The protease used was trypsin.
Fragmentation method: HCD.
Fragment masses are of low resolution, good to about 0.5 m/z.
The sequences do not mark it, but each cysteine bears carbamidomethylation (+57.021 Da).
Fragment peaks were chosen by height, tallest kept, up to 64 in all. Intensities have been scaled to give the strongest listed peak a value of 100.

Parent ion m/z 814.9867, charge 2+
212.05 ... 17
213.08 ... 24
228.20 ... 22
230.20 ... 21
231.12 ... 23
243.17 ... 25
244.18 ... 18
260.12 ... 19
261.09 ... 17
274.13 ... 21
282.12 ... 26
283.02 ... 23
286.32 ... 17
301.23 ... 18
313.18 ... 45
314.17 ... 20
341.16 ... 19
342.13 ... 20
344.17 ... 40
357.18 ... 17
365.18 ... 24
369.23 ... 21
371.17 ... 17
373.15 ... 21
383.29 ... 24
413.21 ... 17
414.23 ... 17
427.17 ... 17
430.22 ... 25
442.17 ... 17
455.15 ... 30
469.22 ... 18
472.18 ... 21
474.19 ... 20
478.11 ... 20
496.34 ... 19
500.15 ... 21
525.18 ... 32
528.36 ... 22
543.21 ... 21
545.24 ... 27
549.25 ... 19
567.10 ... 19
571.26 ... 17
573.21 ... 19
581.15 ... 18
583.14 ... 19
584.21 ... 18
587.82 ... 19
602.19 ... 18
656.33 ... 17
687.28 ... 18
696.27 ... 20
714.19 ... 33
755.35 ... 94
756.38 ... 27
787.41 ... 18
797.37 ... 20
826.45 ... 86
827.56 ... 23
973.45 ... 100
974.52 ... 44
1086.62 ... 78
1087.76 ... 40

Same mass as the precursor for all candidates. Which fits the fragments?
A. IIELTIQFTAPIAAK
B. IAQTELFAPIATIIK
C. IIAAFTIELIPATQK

The answer is B. Tally of matched b and y ions: 3 for A, 12 for B and 1 for C.

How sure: secure
Ion assignments: 260.12: y2; 313.18: b3; 373.15: y3; 414.23: b4 or y8^2+; 474.19: y4; 525.18: b5-18; 543.21: b5; 545.24: y5; 656.33: b6; 755.35: y7; 756.38: y7 13C; 826.45: y8; 827.56: y8 13C; 973.45: y9; 974.52: y9 13C; 1086.62: y10; 1087.76: y10 13C